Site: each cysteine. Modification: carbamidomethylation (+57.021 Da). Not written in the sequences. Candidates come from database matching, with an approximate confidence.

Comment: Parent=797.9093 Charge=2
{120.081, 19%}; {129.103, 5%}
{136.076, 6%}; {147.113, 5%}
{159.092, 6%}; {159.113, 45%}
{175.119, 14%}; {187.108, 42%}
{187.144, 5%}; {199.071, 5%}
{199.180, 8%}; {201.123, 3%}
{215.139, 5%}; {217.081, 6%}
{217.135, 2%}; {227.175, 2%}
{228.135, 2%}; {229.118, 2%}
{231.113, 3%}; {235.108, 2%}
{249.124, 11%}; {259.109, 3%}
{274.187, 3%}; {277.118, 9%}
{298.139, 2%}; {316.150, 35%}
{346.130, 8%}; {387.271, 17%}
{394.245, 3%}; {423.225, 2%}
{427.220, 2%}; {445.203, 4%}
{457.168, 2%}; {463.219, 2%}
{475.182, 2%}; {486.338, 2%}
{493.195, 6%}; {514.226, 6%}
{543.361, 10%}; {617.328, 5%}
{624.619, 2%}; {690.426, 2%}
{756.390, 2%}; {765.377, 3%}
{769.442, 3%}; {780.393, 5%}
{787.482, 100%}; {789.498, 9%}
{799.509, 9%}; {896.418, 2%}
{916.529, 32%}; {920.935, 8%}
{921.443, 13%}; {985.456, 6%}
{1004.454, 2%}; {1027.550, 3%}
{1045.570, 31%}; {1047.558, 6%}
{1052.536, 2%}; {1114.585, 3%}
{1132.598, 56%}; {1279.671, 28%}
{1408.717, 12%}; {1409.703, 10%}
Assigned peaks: immonium F 120.08 | a2 159.11 | y1 175.12 | b2 187.11 | int SE-H2O 199.07 | int VE-CO 201.12 | int SE 217.08 | int VE 229.12 | int FS 235.11 | int EF-CO 249.12 | int EF-H2O 259.11 | y2 274.19 | int EF 277.12 | b3-H2O 298.14 | b3 316.15 | y3 387.27 | y7++ 394.25 | b4 463.22 | y4 486.34 | int EFSE 493.20 | y5 543.36 | y6 690.43 | y7 787.48 | y8 916.53 | y9-H2O 1027.55 | y9 1045.57 | y10-H2O 1114.59 | y10 1132.60 | y11 1279.67 | y12 1408.72
ID: SVEFSEEPFGVIVR, probability 0.99
Modifications: none; Formula: C73H111N17O23; Calculated mass: 1593.8039 Da; Error: +0.1 ppm; Matched intensity: 76%; Backbone bonds with an ion: 12 of 13; Protein: Lysosomal alpha-glucosidase (GAA, P10253); Position in protein: 210-223; Organism: Homo sapiens; Residues the ladder does not order: S1-V2

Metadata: The origin of the sample is Homo sapiens. Sample conditions: run type: fraction series; strain: Hep3B; material: cells; health: hepatocellular carcinoma; method: Q Exactive, data-dependent LC-MS/MS; fraction: fraction 6. How were the ions fragmented? By HCD.